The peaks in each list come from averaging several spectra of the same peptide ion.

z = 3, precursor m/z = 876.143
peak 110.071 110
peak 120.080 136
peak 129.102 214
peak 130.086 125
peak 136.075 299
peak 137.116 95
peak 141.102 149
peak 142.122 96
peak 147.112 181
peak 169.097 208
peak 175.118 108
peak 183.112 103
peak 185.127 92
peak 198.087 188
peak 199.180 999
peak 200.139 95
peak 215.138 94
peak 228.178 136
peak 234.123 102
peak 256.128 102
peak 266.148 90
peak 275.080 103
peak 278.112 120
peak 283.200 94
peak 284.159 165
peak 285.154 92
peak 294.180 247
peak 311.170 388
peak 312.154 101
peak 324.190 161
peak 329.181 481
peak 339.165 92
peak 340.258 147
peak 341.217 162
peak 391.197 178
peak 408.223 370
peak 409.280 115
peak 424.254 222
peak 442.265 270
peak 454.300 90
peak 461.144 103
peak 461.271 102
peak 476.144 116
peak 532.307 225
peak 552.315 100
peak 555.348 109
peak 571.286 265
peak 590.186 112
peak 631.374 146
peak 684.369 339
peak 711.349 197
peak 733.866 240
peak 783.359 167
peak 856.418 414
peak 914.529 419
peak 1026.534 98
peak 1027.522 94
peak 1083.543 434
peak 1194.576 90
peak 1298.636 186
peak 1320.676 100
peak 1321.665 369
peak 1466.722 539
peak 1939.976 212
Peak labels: 147.112 -> y1 +K, 294.180 -> y2 +F, 408.223 -> y3 +N, 571.286 -> y4 +Y, 684.369 -> y5 +L, 856.418 -> y7 +GD, 1083.543 -> y10 +GGI, 1298.636 -> y12 +SQ, 1466.722 -> y14 +PA, 733.866 -> y14++, 129.102 -> y1-H2O, 130.086 -> y1-NH3, 391.197 -> y3-NH3, 1194.576 -> y11-NH3, 256.128 -> PAS internal, 285.154 -> GGIG internal, 311.170 -> INT-H2O internal, 329.181 -> INT internal, 340.258 -> ILI internal, 341.217 -> LIN internal, 442.265 -> LINT internal, 454.300 -> ILIN internal, 120.080 -> imm(F), 136.075 -> imm(Y)
Candidates, best first:
* MK[+8.0142]TAR[+10.0083]ILINTPASQGGIGDLYNFK: 90%
Formula: C104[13C]12H190N26[15N]6O34S
Source protein: Bifunctional aldehyde-alcohol dehydrogenase AdhE (adhE, P0A9Q7)
Location: 389-412
Protein's organism: Escherichia coli

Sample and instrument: Material from Escherichia coli was analysed. Fragmentation was done with HCD.